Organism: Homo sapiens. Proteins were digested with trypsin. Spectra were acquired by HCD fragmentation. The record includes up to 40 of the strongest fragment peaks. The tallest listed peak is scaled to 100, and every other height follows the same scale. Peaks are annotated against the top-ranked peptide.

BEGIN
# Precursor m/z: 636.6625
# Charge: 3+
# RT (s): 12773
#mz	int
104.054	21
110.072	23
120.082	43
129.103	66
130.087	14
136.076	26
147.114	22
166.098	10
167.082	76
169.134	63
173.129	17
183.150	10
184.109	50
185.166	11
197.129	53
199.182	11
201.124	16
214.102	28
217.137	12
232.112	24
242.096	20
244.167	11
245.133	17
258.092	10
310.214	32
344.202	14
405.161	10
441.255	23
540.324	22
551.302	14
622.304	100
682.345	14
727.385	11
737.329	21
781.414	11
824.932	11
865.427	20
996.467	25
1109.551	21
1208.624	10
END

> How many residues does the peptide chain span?
Residue count: 16.

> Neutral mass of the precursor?
It is 1906.966 Da, since (m/z − 1.00728) × 3 gives that value.

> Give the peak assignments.
  622.304 y5
  129.103 y1-H2O
  169.134 int PV-CO
  197.129 int PV
  120.082 imm F
  310.214 int PVI
  996.467 y8
  232.112 a2
  441.255 int MPVI
  147.114 y1
  540.324 int PVIMV
  1109.551 y9
  737.329 y6
  104.054 imm M
  865.427 y7
  242.096 b2-H2O
  245.133 int IM
  201.124 y2-NH3
  344.202 int VIM
  682.345 b6-H2O
  130.087 y1-NH3
  551.302 b5-H2O
  217.137 int IM-CO
  781.414 b7-H2O
  824.932 y14^2+
  405.161 int PC[Carbamidomethyl]F
  258.092 int PC[Carbamidomethyl]
  1208.624 y10

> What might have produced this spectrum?
1. QMPVIMVIMKDPC[Carbamidomethyl]FAK: 99%

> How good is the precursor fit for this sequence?
The m/z calculates to 636.6587, so the error is +6.0 ppm.

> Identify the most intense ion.
m/z 622.304 is identified as y5, representing the last 5 residues (PCFAK), charge 1+.

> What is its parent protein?
Glutamine--fructose-6-phosphate aminotransferase [isomerizing] 2 (GFPT2, O94808), residues 587 to 602.

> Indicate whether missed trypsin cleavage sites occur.
Count: 1. Location: after K10.